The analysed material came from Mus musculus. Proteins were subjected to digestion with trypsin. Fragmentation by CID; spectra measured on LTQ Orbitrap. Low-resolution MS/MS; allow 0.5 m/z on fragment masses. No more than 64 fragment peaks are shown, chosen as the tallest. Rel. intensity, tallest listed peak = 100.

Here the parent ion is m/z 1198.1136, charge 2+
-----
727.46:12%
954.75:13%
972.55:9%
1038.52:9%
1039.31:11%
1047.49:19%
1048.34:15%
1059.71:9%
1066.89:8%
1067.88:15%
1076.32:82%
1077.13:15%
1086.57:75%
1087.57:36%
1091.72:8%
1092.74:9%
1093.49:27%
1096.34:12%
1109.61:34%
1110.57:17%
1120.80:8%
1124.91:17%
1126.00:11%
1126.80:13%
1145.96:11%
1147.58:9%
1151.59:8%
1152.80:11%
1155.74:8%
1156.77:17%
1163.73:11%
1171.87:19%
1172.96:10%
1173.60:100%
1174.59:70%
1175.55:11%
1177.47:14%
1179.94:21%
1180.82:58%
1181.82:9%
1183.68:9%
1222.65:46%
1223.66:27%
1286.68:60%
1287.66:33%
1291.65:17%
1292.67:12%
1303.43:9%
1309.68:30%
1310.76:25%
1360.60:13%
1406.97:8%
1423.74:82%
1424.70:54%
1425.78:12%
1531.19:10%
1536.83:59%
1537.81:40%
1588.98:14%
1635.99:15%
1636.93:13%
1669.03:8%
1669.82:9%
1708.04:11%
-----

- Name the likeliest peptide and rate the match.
  FPGSVNSAVLHLSPYVNYQFR (prob. 99%)

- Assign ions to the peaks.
    1173.60 y9
  1423.74 y11
  1076.32 y19(2+)
  1086.57 y8
  1174.59 y9+i
  1286.68 y10
  1536.83 y12
  1424.70 y11+i
  1222.65 b12
  1537.81 y12+i
  1087.57 y8+i
  1109.61 b11
  1287.66 y10+i
  1309.68 b13
  1223.66 b12+i
  1310.76 b13+i
  1110.57 b11+i
  1291.65 b13-H2O
  1635.99 y13
  954.75 y16(2+)
  1636.93 y13+i
  727.46 y5
  972.55 b10
  1669.03 b16
  1155.74 y9-H2O

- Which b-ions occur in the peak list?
  b10, b11, b12, b13 and b16.